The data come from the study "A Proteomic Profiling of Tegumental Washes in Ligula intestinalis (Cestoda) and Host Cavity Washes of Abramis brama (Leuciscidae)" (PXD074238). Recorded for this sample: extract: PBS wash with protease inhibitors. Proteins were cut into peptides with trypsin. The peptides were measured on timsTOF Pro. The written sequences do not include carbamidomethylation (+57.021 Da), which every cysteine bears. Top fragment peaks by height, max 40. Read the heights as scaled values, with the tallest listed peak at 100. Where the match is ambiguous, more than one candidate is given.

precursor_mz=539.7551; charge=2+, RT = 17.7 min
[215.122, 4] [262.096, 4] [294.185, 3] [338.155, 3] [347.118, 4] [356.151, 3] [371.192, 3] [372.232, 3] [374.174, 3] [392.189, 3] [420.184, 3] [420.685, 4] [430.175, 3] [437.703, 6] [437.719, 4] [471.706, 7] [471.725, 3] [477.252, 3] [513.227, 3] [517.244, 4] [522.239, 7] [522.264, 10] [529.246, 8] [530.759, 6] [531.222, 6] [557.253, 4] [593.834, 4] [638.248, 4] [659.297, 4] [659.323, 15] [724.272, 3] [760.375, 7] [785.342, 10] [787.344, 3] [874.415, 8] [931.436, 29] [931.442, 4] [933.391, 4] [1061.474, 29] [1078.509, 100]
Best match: FGNTHNNFK, 99%
Modified residues: none; Theoretical neutral mass: 1077.4992 Da; Error: -3.3 ppm; Intensity explained: 60%; Bond coverage: 6 of 8; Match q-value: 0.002; Neutral mass: 1077.496 Da; Cleavage: one end was not made by the enzyme; Order taken from the database: F8-K9
Explained peaks:
ion	m/z
parent	1078.509
y8	931.436
y5	659.323
y4	522.264
b7	785.342
y7	874.415
y6	760.375
parent-H2O 2+	530.759
b5	557.253
y7 2+	437.719
y2	294.185
b4	420.184